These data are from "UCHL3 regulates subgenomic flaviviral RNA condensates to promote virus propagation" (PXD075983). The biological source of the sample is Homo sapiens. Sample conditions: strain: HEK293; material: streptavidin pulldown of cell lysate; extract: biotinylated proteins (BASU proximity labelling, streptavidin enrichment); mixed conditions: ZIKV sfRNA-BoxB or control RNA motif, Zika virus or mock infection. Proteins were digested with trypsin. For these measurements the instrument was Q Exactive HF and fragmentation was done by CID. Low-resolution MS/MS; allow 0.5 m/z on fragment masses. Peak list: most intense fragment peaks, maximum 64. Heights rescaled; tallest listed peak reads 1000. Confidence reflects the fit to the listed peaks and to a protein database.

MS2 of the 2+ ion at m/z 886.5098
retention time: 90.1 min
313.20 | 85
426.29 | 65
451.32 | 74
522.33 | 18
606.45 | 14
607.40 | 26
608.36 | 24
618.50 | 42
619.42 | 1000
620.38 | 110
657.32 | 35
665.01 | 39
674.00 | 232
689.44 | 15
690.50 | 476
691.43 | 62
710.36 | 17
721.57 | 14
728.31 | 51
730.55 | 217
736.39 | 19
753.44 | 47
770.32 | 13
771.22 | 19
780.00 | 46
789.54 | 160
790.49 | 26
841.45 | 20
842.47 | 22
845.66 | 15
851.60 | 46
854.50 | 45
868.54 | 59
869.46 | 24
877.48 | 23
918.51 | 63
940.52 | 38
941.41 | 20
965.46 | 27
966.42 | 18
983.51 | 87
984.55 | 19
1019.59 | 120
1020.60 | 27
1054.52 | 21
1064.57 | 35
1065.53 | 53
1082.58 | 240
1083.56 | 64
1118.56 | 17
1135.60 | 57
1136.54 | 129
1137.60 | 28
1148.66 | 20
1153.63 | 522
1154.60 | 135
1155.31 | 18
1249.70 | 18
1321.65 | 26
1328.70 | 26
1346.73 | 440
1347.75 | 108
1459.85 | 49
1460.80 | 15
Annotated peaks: 451.32 y1 +K[TMTpro], 522.33 y2 +A, 619.42 y3 +P, 690.50 y4 +A, 789.54 y5 +V, 918.51 y6 +E, 1019.59 y7 +T, 1148.66 y8 +E, 1346.73 y10 +PT, 674.00 y10 2+, 1459.85 y11 +L, 730.55 y11 2+, 780.00 y12 2+ +V, 313.20 b3 +NVV, 426.29 b4 +L, 753.44 b7 +PTE, 854.50 b8 +T, 983.51 b9 +E, 1082.58 b10 +V, 1153.63 b11 +A, 1321.65 b13 +PA, 1328.70 y10-H2O, 607.40 b6-NH3, 736.39 b7-NH3, 965.46 b9-H2O, 1064.57 b10-H2O, 1065.53 b10-NH3, 1135.60 b11-H2O, 1136.54 b11-NH3, 1054.52 a10, 877.48 precursor-H2O 2+, 620.38 y3 13C, 691.43 y4 13C, 790.49 y5 13C, 984.55 b9 13C, 1020.60 y7 13C, 1083.56 b10 13C, 1137.60 b11-NH3 13C, 1154.60 b11 13C, 1347.75 y10 13C, 1460.80 y11 13C
What it could be:
1. NVVLPTETEVAPAK[TMTpro], very strong, 99%
Formula: C73[13C]7H135N17[15N]2O25; Monoisotopic mass: 1771.0052 Da; Bond coverage: 11 of 13; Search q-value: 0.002; Protein: Microtubule-associated protein 4 (MAP4, P27816); Taxon: Homo sapiens; Order not shown by the fragments: N1-V2, P5-T6